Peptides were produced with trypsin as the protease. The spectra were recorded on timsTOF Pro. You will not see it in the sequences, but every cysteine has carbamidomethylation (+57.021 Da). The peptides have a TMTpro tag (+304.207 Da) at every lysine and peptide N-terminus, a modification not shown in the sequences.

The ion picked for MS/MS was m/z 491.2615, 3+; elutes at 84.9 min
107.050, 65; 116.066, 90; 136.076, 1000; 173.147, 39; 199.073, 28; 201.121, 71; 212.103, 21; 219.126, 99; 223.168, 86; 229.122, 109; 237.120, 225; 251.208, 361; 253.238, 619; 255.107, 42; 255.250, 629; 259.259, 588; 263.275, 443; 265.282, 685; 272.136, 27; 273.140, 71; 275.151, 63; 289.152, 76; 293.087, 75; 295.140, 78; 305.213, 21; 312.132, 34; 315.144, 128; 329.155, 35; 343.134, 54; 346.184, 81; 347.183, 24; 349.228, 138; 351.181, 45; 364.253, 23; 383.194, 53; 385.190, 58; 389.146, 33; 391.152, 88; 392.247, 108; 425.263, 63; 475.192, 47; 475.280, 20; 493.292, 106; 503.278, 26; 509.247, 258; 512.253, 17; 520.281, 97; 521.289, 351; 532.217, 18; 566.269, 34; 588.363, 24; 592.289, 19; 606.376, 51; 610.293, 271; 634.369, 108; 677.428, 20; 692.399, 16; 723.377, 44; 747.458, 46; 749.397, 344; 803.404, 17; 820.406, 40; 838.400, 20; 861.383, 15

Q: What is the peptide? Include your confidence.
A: SELDLTYGNR (near certain, 99%)

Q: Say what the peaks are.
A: 136.076 immonium Y, 521.289 b2, 749.397 b4, 610.293 y5, 509.247 y4, 634.369 b3, 392.247 b1, 493.292 a2, 346.184 y3, 606.376 a3, 723.377 y6, 820.406 y7-H2O, 329.155 y3-NH3, 272.136 y2-NH3, 503.278 b2-H2O, 364.253 a1, 305.213 cleaved tag, 838.400 y7, 592.289 y5-H2O